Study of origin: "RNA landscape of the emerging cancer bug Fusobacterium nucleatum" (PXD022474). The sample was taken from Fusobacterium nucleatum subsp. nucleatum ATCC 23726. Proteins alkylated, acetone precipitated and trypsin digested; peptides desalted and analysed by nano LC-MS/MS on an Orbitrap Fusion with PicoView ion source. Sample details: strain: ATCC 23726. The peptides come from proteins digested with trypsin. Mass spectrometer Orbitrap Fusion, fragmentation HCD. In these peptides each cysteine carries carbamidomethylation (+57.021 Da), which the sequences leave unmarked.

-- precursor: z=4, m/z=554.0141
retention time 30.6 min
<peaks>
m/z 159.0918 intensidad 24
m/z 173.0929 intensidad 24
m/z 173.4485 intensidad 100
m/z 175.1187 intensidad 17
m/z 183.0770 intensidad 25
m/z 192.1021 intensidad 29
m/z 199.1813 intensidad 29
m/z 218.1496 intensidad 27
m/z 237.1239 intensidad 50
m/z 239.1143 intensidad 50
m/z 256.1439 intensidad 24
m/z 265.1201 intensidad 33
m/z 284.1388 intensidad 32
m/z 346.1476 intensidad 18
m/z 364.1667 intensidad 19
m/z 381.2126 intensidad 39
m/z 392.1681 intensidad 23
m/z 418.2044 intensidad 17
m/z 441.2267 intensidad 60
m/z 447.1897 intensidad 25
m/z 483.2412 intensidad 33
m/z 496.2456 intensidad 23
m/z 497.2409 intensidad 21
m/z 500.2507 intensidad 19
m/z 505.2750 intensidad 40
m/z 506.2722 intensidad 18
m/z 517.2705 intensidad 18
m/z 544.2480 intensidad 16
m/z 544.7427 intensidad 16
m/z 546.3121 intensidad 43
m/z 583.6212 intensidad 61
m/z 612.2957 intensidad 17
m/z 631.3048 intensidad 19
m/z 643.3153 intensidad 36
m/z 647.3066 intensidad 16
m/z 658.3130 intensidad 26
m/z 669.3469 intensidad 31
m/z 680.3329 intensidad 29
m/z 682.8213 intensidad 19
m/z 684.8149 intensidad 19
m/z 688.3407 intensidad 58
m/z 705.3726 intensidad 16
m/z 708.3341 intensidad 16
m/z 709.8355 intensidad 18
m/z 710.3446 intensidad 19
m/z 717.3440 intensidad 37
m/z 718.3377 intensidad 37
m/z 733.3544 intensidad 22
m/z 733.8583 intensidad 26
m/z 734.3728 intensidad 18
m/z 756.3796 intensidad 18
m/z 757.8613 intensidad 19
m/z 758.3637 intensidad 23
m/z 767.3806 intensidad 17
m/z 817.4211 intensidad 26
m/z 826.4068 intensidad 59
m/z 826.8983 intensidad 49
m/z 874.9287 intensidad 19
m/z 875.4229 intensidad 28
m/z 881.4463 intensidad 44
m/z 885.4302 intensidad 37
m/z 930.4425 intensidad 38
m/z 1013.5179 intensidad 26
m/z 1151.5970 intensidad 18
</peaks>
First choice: EAYTPWEWHKEIFDYAK
Probability correct: 0.99
Alternative assignments: none
Molecular formula: C107H141N23O29
Theoretical neutral mass: 2212.0266 Da
Mass error: +0.3 ppm
Backbone bonds with an ion: 10 of 16
Source protein: Pseudaminic acid synthase (pseI, D5RFF8)
Location: 241-257
Protein's organism: Fusobacterium nucleatum
Observed mass: 2212.027 Da
Ions assigned: y2 = 218.1496, y3 = 381.2126, y4 = 496.2456, y5 = 643.3153, y6 = 756.3796, y7 = 885.4302, y8 = 1013.5179, y11²⁺ = 733.3544, y12²⁺ = 826.4068, y13²⁺ = 874.9287, y13³⁺ = 583.6212, b2-H2O = 183.0770, b4-H2O = 447.1897, b5-H2O = 544.2480, a2 = 173.0929, immonium W = 159.0918, y11²⁺ iso1 = 733.8583, y13²⁺ iso1 = 875.4229